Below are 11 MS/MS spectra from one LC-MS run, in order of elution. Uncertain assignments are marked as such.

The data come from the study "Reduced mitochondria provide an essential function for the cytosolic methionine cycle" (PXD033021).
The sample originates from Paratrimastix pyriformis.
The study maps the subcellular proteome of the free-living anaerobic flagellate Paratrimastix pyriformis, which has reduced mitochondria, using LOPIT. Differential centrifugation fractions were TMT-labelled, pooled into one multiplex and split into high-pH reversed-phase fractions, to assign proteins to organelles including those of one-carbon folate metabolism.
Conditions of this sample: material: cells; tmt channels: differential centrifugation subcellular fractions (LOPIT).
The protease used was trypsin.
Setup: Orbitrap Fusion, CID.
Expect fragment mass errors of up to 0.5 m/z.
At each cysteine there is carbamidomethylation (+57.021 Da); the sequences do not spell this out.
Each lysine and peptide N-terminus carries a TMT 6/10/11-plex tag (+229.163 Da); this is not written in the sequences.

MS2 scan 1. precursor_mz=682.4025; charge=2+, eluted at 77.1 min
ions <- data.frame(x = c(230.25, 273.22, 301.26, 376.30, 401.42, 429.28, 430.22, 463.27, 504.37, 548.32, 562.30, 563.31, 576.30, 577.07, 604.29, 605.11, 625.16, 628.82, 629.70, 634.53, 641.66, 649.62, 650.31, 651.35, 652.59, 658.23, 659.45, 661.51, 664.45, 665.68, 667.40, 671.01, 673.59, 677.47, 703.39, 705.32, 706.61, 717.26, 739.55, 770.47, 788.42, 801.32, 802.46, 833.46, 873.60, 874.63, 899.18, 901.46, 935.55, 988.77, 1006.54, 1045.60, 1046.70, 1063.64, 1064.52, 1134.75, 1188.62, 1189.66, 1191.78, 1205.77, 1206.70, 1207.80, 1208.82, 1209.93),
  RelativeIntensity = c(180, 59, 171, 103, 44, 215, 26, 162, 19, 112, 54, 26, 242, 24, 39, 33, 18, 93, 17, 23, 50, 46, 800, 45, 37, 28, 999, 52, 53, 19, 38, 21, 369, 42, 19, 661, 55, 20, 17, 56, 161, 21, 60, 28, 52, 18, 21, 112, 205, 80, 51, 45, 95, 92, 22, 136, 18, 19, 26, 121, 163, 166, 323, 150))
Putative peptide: AQFQ[+0.9840]PVSK
Estimated confidence: confident, 99%
Next best: none close
PTMs: deamidation on Q4 | Monoisotopic mass: 1362.7913 Da | Explained intensity: 56% | Bonds covered: 7 of 7 | Order taken from the database: none
Annotation:
  659.45 y4
  705.32 b4
  673.59 prec-H2O++
  576.30 b3
  429.28 b2
  935.55 y6
  301.26 b1
  463.27 y2
  788.42 y5
  548.32 a3
  901.46 b6
  376.30 y1
  1063.64 y7
  802.46 b5
  273.22 a1
  770.47 y5-H2O
  562.30 y3
  873.60 a6
  1045.60 y7-H2O
  401.42 a2
  677.47 a4
  430.22 b2 iso1
  563.31 y3 iso1
  1064.52 y7 iso1

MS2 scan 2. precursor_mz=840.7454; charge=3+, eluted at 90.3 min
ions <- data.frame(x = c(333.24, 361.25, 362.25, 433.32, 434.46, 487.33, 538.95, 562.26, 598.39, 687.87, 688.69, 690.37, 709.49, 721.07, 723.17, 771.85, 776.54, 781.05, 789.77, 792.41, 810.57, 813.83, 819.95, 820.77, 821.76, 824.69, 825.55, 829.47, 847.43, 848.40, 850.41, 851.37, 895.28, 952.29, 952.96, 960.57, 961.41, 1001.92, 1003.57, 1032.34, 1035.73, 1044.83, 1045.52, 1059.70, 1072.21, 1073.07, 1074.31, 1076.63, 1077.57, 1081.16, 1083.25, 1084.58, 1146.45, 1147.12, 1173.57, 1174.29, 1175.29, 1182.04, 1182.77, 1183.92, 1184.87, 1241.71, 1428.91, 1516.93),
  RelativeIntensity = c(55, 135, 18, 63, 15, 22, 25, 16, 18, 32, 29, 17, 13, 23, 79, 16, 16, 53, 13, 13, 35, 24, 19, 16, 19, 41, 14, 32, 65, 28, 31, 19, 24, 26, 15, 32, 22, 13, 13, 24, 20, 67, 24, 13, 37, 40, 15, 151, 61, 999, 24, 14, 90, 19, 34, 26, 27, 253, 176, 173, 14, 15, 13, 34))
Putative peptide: MPCNDLWAARPECQEGK
Estimated confidence: confident, 99%
Next best: none close
PTMs: only the fixed ones | Monoisotopic mass: 2519.2125 Da | Explained intensity: 33% | Bonds covered: 11 of 16 | Order taken from the database: A8-R10, P11-E12, C13-E15
Annotation:
  1076.63 y7
  361.25 b1
  1146.45 b7
  723.17 b10++
  1044.83 b15++
  847.43 b5
  433.32 y2
  1077.57 y7 iso1
  333.24 a1
  781.05 y11++
  1073.07 b16++
  829.47 b5-H2O
  687.87 y10++
  960.57 b6
  850.41 y5
  848.40 b5 iso1
  952.29 y14++
  538.95 y7++
  895.28 y13++
  1032.34 y15++
  851.37 y5 iso1
  362.25 b1 iso1
  434.46 y2 iso1

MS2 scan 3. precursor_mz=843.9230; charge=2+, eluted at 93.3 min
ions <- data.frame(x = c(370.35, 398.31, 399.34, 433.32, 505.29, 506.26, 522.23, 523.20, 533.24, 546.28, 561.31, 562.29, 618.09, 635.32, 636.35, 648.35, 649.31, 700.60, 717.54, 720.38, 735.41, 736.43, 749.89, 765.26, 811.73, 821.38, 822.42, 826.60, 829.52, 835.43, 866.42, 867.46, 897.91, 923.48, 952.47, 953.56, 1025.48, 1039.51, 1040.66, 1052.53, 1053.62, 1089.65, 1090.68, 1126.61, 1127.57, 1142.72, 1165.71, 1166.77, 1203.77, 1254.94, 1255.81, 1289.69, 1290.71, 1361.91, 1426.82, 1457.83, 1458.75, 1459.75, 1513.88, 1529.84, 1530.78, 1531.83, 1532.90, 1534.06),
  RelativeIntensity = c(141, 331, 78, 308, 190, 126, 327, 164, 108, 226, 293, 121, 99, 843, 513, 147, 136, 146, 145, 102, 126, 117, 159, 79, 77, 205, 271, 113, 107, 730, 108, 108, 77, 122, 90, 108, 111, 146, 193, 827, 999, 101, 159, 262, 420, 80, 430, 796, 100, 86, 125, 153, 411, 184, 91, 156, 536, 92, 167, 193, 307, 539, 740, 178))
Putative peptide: PAYSSMGELPYSR
Estimated confidence: confident, 99%
Next best: none close
PTMs: only the fixed ones | Monoisotopic mass: 1685.8286 Da | Explained intensity: 32% | Bonds covered: 8 of 12 | Order taken from the database: P1-A2, P10-R13
Annotation:
  635.32 y5
  1052.53 b8
  1165.71 b9
  398.31 b2
  522.23 y4
  561.31 b3
  1126.61 y10
  821.38 y7
  505.29 y4-NH3
  1289.69 y11
  648.35 b4
  1039.51 y9
  370.35 a2
  735.41 b5
  923.48 b7
  562.29 b3 iso1
  866.42 b6
  533.24 a3
  952.47 y8
  399.34 b2 iso1

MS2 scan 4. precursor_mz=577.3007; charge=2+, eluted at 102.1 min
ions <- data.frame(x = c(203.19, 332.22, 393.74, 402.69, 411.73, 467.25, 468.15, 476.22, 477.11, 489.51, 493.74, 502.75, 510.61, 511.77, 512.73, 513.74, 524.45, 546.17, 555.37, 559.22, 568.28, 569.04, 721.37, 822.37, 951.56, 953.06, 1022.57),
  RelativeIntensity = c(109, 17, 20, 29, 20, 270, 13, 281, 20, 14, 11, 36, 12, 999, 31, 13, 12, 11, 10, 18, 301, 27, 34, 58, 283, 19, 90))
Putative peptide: FENTTEAL
Estimated confidence: confident, 99%
Next best: none close
PTMs: only the fixed ones | Monoisotopic mass: 1152.5866 Da | Explained intensity: 32% | Bonds covered: 4 of 7 | Order taken from the database: F1-T4
Annotation:
  568.28 prec-H2O++
  951.56 b6
  203.19 y2
  1022.57 b7
  822.37 b5
  721.37 b4
  332.22 y3

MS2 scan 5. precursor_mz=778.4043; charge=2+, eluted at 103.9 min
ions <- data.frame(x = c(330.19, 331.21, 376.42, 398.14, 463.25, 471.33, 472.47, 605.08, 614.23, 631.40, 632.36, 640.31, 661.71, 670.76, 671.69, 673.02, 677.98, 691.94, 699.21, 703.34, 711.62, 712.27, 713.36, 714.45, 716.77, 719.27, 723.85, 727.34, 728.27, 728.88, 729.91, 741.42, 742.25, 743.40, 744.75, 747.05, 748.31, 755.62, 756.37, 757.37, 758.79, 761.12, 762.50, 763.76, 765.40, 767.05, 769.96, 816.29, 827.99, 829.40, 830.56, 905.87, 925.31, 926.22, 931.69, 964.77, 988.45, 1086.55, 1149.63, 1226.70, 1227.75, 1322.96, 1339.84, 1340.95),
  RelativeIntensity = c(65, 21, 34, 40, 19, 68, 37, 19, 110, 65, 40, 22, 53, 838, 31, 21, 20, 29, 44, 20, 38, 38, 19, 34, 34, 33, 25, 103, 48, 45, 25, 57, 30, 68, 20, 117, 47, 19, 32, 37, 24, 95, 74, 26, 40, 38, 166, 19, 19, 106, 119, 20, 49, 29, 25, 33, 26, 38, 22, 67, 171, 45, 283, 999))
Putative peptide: LQCPTPDGQLPT
Estimated confidence: confident, 99%
Next best: none close
PTMs: only the fixed ones | Monoisotopic mass: 1554.7915 Da | Explained intensity: 17% | Bonds covered: 5 of 11 | Order taken from the database: L1-Q2, P4-T5, P6-Q9, P11-T12
Annotation:
  1339.84 b10
  614.23 b3-NH3
  829.40 b5
  727.34 y7
  471.33 b2
  1226.70 b9
  631.40 b3
  330.19 y3

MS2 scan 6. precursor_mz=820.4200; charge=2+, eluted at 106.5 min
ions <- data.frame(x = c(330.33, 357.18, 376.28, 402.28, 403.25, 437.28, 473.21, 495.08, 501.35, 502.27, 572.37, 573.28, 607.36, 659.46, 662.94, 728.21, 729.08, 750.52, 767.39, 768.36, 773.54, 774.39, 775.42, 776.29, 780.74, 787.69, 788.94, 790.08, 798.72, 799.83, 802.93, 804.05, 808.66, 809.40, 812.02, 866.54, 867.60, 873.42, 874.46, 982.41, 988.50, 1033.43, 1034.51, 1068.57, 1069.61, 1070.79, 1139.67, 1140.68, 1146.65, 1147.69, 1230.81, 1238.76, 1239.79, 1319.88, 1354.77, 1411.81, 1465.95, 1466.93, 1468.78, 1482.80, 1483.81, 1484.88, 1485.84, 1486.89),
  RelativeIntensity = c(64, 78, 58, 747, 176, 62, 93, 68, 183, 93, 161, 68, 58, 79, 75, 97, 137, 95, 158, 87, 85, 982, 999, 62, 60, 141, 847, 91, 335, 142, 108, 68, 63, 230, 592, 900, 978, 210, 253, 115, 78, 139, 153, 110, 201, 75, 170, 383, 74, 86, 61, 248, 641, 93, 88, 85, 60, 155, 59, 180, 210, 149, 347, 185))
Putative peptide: GDVASDVCLTAFR
Estimated confidence: confident, 99%
Next best: none close
PTMs: only the fixed ones | Monoisotopic mass: 1638.8238 Da | Explained intensity: 34% | Bonds covered: 9 of 12 | Order taken from the database: G1-D2, T10-F12
Annotation:
  774.39 b6
  866.54 y7
  402.28 b2
  1238.76 y11
  873.42 b7
  501.35 b3
  403.25 b2 iso1
  1139.67 y10
  572.37 b4
  767.39 y6
  1033.43 b8
  1068.57 y9
  473.21 a3
  768.36 y6 iso1
  659.46 b5
  1146.65 b9
  573.28 b4 iso1
  1465.95 b12
  607.36 y5
  376.28 y3-NH3

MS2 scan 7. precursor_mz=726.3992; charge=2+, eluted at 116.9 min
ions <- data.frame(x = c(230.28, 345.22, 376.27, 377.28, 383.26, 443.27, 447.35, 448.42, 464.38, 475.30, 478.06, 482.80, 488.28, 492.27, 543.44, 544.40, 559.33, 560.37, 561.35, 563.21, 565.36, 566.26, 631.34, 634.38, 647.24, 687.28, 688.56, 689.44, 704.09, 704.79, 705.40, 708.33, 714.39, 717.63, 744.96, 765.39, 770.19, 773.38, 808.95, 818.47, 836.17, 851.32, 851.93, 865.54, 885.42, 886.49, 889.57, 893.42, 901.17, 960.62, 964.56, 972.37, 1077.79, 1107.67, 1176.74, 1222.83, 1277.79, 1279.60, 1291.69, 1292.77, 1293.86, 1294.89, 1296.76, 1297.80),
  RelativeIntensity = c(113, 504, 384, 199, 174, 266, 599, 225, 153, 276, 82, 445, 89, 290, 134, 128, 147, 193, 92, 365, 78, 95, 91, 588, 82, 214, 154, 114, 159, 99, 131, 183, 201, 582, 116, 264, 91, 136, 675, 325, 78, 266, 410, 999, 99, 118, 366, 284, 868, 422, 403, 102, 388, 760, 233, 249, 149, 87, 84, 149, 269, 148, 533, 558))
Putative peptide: DFAAMQALVTR
Estimated confidence: confident, 99%
Next best: none close
PTMs: only the fixed ones | Monoisotopic mass: 1450.7805 Da | Explained intensity: 34% | Bonds covered: 9 of 10 | Order taken from the database: L8-V9
Annotation:
  1107.67 y10
  634.38 b4
  717.63 prec-H2O++
  345.22 b1
  960.62 y9
  964.56 b7
  889.57 y8
  563.21 b3
  818.47 y7
  492.27 b2
  893.42 b6
  765.39 b5
  1176.74 b9
  464.38 a2
  1277.79 b10
  559.33 y5
  488.28 y4

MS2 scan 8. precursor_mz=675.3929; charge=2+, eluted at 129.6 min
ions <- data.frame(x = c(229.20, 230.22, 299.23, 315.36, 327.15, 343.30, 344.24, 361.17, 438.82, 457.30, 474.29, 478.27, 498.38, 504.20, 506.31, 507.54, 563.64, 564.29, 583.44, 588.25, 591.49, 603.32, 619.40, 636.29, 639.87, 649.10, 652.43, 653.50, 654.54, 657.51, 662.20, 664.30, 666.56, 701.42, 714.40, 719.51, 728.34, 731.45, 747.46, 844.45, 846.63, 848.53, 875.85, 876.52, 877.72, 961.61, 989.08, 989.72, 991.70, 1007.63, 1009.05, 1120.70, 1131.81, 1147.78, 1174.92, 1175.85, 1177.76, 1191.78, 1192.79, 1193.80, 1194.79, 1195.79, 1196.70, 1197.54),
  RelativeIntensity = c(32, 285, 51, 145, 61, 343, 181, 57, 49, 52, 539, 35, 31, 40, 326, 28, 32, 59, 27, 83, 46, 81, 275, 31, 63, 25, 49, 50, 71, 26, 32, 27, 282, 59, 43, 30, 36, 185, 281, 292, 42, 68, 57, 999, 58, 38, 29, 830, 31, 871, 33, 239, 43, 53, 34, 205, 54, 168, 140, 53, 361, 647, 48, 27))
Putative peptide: LYLQELWR
Estimated confidence: confident, 99%
Next best: none close
PTMs: only the fixed ones | Monoisotopic mass: 1348.7706 Da | Explained intensity: 63% | Bonds covered: 7 of 7 | Order taken from the database: none
Annotation:
  876.52 b5
  1007.63 y7
  989.72 b6
  474.29 y3
  343.30 b1
  506.31 b2
  844.45 y6
  666.56 prec-H2O++
  747.46 b4
  619.40 b3
  1175.85 b7
  731.45 y5
  315.36 a1
  603.32 y4
  848.53 a5
  361.17 y2
  457.30 y3-NH3
  591.49 a3
  714.40 y5-NH3
  961.61 a6
  478.27 a2
  719.51 a4

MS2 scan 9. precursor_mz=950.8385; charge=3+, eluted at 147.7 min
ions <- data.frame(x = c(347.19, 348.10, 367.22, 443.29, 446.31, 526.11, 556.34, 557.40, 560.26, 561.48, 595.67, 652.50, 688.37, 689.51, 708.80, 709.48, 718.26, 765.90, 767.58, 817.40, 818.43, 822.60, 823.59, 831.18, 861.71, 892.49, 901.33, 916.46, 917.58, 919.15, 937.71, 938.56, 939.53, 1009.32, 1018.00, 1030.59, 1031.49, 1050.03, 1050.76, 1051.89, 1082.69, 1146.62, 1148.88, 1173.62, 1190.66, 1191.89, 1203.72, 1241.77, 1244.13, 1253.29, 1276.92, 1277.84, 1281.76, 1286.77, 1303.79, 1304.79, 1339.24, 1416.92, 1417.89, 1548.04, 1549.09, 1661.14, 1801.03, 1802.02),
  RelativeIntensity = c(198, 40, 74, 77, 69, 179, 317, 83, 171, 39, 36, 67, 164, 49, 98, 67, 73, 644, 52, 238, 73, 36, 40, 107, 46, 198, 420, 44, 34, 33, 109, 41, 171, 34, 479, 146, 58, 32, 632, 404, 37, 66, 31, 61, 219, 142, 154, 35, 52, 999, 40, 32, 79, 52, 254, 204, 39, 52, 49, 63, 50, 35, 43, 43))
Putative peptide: NVLPIGNLPEGTIICNVEQNVGDR
Estimated confidence: confident, 99%
Next best: none close
PTMs: only the fixed ones | Monoisotopic mass: 2849.4908 Da | Explained intensity: 69% | Bonds covered: 16 of 23 | Order taken from the database: N1-V2, P4-G6, P9-E10, G11-T12, G22-R24
Annotation:
  765.90 b13-H2O++
  1050.76 b8
  1018.00 b17++
  901.33 y16++
  1051.89 b8 iso1
  556.34 b3
  1303.79 y11
  817.40 y7
  1190.66 y10
  1304.79 y11 iso1
  347.19 y3
  526.11 b8++
  560.26 y5
  688.37 y6
  1030.59 y9
  937.71 b7
  831.18 b14++
  708.80 y12++ or b12-H2O++
  557.40 b3 iso1
  443.29 b2
  818.43 y7 iso1
  718.26 b12++
  446.31 y4
  652.50 y11++
  1548.04 b13
  1173.62 y10-NH3
  1031.49 y9 iso1
  1549.09 b13 iso1
  689.51 y6 iso1
  916.46 y8
  1802.02 y16 iso1
  1801.03 y16
  938.56 b7 iso1
  823.59 b6
  1276.92 b10
  1661.14 b14
  1277.84 b10 iso1

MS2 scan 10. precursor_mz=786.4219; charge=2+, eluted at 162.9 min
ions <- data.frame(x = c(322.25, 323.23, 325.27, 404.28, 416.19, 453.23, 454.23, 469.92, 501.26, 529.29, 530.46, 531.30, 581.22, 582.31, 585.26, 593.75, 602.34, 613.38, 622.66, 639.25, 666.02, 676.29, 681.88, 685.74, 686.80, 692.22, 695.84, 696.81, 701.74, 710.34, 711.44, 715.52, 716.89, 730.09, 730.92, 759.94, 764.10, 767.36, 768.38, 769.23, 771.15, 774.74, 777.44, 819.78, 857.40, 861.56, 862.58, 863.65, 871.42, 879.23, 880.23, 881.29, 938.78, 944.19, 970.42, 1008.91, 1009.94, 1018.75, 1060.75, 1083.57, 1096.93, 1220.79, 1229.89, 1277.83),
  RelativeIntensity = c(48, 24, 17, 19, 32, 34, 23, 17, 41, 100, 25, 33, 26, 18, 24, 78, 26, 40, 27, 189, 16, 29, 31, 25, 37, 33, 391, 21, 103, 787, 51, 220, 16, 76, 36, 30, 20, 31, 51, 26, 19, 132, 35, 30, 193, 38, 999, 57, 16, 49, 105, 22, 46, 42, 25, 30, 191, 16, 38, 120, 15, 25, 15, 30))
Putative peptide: LTSALFPTCGLY
Estimated confidence: confident, 99%
Next best: none close
PTMs: only the fixed ones | Monoisotopic mass: 1570.8268 Da | Explained intensity: 50% | Bonds covered: 8 of 11 | Order taken from the database: L1-S3, L11-Y12
Annotation:
  862.58 b6
  710.34 y6
  715.52 b5
  857.40 y7
  863.65 b6 iso1
  711.44 y6 iso1
  613.38 y5
  1060.75 b8
  777.44 prec-H2O++
  531.30 b3
  1277.83 b10
  602.34 b4
  1220.79 b9
  970.42 y8

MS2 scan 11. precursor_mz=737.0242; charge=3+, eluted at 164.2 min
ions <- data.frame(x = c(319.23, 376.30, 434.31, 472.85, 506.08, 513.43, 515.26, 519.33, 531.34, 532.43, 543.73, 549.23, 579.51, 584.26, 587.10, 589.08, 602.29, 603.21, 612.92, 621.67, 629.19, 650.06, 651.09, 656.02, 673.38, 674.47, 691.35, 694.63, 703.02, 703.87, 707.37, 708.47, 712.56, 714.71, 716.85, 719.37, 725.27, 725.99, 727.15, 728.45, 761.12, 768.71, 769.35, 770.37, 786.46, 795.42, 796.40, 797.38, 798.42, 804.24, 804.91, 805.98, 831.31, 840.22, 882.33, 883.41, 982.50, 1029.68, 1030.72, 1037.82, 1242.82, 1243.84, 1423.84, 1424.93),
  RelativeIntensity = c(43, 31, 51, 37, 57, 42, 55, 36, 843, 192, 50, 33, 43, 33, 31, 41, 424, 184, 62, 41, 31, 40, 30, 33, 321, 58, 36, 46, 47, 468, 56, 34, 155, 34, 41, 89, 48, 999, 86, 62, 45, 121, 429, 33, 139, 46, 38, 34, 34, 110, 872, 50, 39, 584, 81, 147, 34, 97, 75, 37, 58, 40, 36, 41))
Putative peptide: DFGWFFGSSYLAAPN[+0.9840]GSR
Estimated confidence: possible, 40%
Next best: something unlisted - possible, 60%
Annotation:
  531.34 y5
  840.22 b13++
  769.35 b11++
  602.29 y6
  673.38 y7
  532.43 y5 iso1
  603.21 y6 iso1
  712.56 b10++
  786.46 y8
  804.24 b12++
  1029.68 b6
  882.33 b5
  1030.72 b6 iso1
  674.47 y7 iso1
  434.31 y4
  795.42 b12-H2O++
  319.23 y3
  1423.84 b10
  584.26 y6-H2O
  549.23 b3